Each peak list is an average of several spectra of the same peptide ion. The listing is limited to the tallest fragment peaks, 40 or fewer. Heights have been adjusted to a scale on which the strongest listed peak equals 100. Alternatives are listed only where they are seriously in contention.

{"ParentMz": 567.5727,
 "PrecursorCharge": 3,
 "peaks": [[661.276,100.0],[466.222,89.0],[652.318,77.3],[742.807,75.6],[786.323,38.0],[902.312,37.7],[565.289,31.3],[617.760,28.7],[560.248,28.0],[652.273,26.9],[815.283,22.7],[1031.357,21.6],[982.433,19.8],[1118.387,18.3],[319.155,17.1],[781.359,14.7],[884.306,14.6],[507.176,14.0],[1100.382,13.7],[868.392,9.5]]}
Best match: ESYSDHGGSESVFGDK
Estimated confidence: 99%
Other contenders: none found
Mods: none
Elemental formula: C71H101N19O30
Matched intensity: 94%
Bonds covered: 12 of 15
Residues whose order the peaks leave open: G14-K16
Fragment annotation:
y13++	661.276
y4	466.222
y6	652.318
y14++	742.807
y15++	786.323
b9-H2O	902.312
y5	565.289
y12++	617.760
y11++	560.248
y13-H2O++	652.273
b8-H2O	815.283
b10-H2O	1031.357
y10	982.433
b11-H2O	1118.387
y3	319.155
y7	781.359
y8	868.392

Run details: The origin of the sample is Zea mays. The fragments were produced by CID.